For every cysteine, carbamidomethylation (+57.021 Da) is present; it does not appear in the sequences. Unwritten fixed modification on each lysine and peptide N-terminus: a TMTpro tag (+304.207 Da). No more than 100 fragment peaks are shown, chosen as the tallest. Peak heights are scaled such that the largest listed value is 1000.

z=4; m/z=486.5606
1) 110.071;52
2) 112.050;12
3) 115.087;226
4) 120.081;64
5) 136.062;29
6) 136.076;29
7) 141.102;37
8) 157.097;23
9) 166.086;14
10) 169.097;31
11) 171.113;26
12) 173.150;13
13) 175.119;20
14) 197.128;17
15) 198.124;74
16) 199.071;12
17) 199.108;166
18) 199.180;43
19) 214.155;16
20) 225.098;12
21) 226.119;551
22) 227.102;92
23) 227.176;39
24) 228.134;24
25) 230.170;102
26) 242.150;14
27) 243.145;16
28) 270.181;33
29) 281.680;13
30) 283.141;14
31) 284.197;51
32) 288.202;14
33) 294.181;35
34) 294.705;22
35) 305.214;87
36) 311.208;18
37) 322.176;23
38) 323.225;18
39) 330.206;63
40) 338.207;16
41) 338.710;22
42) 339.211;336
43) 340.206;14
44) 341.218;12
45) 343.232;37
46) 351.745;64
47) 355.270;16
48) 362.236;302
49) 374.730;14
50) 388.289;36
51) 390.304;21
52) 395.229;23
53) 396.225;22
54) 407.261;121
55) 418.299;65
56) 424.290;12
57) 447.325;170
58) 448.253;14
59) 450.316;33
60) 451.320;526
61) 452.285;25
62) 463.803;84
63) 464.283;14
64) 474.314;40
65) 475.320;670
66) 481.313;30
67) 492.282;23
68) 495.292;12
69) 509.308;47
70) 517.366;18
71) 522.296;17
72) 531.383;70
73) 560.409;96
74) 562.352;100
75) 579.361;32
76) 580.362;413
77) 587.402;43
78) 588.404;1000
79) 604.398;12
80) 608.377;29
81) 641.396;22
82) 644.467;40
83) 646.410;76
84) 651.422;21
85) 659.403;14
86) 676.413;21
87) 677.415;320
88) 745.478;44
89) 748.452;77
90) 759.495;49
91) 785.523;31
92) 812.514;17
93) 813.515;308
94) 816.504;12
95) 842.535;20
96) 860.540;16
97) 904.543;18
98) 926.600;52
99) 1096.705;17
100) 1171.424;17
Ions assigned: internal-AP-CO = 141.102 | internal-GV = 157.097 | internal-AP = 169.097 | internal-LG = 171.113 | internal-PQ-CO = 198.124 | internal-PE-CO = 199.108 | internal-LL-CO = 199.180 | internal-QL-CO = 214.155 | internal-PQ = 226.119 | internal-PE = 227.102 | internal-LL = 227.176 | internal-GVA = 228.134 | internal-QL = 242.150 | internal-LGV = 270.181 | y(2)-H2O++ = 281.680 | internal-LLG = 284.197 | cleaved tag = 305.214 | y(3)-H2O++ = 330.206 | y(3)++ = 339.211 | internal-LGVA = 341.218 | b(1) = 362.236 | y(4)++ = 374.730 | a(2) = 447.325 | y(1) = 451.320 | internal-LLPQ = 452.285 | b(2) = 475.320 | internal-PQLLG = 509.308 | a(3) = 560.409 | y(2)-H2O = 562.352 | y(2) = 580.362 | b(3) = 588.404 | internal-PQLLGV = 608.377 | y(3)-H2O = 659.403 | y(3) = 677.415 | y(4) = 748.452 | a(5) = 785.523 | b(5) = 813.515 | y(6) = 904.543 | b(6) = 926.600 | b(8) = 1096.705
Ranking:
* GLLPQLLGVAPEK, 0.80
* GLIPQLIGVAPEK, 0.15
I/L variants: identical fragment masses.

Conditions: Derived from Homo sapiens. Protein digestion was performed with trypsin. The mass spectrometer used was Orbitrap Exploris 480, with HCD as the fragmentation method.